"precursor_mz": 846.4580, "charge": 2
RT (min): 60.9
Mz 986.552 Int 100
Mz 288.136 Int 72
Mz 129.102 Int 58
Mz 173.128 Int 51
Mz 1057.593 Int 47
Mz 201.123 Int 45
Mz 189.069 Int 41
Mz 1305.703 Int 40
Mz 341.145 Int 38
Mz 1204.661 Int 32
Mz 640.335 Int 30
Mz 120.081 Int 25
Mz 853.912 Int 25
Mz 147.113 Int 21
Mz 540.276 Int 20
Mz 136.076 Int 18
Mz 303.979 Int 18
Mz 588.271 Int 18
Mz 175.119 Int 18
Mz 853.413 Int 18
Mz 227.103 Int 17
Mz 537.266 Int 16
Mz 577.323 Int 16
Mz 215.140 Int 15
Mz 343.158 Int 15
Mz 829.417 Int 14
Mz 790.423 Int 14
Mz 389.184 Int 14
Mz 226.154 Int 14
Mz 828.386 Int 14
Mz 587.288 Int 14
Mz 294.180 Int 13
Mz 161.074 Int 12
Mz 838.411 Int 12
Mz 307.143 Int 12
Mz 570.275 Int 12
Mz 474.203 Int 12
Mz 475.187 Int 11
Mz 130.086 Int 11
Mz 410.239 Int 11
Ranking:
  GMVVTFAPVNVTTEVK	confident
Mods: none
Calculated mass: 1690.8964 Da
Precursor mass error: +3.0 ppm
Intensity explained: 60%
Cleavages seen: 9 of 15
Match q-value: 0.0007
Observed mass: 1690.901 Da
Specificity: one end was not made by the enzyme
Interpreted peaks:
120.081	Imm-F
129.102	y1-H2O
130.086	y1-NH3
147.113	y1
161.074	a2
173.128	VT-CO internal
189.069	b2
201.123	VT internal
288.136	b3
410.239	PVNV internal
577.323	y5
790.423	y7
986.552	y9
1057.593	y10
1204.661	y11
1305.703	y12

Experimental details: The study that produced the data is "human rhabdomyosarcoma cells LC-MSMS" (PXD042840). The sample comes from Homo sapiens. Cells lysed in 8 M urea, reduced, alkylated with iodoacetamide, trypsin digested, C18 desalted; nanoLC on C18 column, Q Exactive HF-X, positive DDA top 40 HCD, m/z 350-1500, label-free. Experimental condition: strain: RD cell line; EV-A71 strain H; material: cells; medium: DMEM with 2% FBS; treatment: EV-A71 infection + Pien Tze Huang; dose: 20 µg/mL Pien Tze Huang; MOI 0.01; time: 24 h. For digestion, trypsin was used. The experiment used HCD for fragmentation.